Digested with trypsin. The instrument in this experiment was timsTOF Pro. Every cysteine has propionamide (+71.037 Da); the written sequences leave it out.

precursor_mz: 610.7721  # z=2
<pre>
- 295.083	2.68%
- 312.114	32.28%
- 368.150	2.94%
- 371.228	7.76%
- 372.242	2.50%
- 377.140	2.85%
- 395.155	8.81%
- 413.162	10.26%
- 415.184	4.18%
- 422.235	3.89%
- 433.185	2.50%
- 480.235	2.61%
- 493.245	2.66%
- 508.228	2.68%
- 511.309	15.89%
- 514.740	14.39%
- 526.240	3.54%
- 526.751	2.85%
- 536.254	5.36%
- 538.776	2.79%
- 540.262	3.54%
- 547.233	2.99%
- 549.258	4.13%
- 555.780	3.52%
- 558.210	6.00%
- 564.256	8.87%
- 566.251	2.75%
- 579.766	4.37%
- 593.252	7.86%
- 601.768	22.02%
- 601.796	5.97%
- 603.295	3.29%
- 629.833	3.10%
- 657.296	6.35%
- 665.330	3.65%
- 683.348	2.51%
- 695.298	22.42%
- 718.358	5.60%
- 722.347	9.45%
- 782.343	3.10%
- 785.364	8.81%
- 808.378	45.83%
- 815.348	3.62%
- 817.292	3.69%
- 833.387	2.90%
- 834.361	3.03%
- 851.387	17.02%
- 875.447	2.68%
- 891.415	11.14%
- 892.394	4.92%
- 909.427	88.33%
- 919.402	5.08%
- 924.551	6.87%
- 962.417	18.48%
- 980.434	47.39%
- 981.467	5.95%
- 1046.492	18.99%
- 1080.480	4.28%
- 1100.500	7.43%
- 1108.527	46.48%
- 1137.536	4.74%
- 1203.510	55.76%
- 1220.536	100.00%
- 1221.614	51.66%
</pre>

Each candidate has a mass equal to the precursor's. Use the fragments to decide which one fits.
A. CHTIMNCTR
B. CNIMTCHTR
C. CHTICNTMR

A, peptide CHTIMNCTR. Matches among the b and y ions: 9 for A, 1 for B and 7 for C.

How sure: 99%
Explained peaks:
precursor	1220.54
y7	909.43
y6	808.38
b2	312.11
y5	695.30
precursor-H2O^2	601.77
y8	1046.49
y8-H2O^2	514.74
y7-H2O	891.42
b3	413.16
y4	564.26
b3-H2O	395.16
b5	657.30
y7-NH3	892.39
b4	526.24
y4-NH3	547.23
b4-H2O	508.23
y3-NH3	433.19